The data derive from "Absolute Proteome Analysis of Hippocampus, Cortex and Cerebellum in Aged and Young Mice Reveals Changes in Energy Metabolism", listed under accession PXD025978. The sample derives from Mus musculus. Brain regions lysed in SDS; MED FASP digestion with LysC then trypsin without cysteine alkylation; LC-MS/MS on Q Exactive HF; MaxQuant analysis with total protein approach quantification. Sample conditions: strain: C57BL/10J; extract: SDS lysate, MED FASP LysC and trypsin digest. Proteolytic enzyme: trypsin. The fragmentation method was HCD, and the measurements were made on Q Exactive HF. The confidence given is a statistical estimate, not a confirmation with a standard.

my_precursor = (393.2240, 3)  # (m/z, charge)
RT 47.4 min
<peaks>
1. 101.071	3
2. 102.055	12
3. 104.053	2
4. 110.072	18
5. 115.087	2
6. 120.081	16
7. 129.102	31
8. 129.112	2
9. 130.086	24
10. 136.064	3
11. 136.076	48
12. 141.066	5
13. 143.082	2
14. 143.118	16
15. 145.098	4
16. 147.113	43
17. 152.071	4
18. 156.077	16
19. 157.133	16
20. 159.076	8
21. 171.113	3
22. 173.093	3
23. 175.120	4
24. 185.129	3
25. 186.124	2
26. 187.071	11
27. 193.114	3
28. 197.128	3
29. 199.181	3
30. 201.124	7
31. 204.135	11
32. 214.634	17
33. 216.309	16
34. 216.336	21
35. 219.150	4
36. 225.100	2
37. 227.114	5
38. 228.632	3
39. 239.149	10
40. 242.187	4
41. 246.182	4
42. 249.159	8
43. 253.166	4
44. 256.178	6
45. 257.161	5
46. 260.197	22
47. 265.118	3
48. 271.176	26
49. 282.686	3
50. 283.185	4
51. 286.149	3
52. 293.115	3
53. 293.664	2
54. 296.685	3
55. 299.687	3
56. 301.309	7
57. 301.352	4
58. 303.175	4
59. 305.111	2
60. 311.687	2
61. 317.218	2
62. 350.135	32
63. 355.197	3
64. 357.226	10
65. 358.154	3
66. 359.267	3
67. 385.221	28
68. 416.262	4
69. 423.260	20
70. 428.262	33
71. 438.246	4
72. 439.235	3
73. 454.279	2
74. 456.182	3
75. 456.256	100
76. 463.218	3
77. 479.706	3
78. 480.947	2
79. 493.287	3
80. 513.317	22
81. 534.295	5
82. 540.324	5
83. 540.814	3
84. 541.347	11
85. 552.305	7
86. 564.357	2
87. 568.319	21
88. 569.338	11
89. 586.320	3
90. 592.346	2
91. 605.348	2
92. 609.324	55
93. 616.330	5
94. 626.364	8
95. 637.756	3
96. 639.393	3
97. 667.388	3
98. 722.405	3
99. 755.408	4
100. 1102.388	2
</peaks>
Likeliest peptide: VREALGEYLK (0.99)
Modifications: none
Precursor mass error: -0.1 ppm
Backbone bonds with an ion: 8 of 9
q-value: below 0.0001
Protein: Activator of 90 kDa heat shock protein ATPase homolog 2 (Ahsa2, Q8N9S3)
Order not shown by the fragments: V1-R2
What each peak is: {"147.11": "y1", "260.20": "y2", "423.26": "y3", "552.31": "y4", "609.32": "y5", "722.41": "y6", "256.18": "b2", "385.22": "b3", "193.11": "b3^2", "456.26": "b4", "228.63": "b4^2", "569.34": "b5", "626.36": "b6", "755.41": "b7", "129.10": "y1-H2O", "130.09": "y1-NH3", "242.19": "y2-H2O", "534.30": "y4-H2O", "239.15": "b2-NH3", "120.08": "b2-NH3^2", "438.25": "b4-H2O", "439.24": "b4-NH3", "357.23": "a3", "428.26": "a4", "541.35": "a5", "143.12": "internal-LG-CO", "157.13": "internal-AL-CO", "159.08": "internal-GE-CO", "171.11": "internal-LG", "185.13": "internal-AL", "187.07": "internal-GE", "265.12": "internal-EY-CO", "286.15": "internal-RE", "293.12": "internal-EY", "350.14": "internal-GEY", "463.22": "internal-LGEY", "102.06": "E immonium", "129.11": "R immonium", "136.08": "Y immonium"}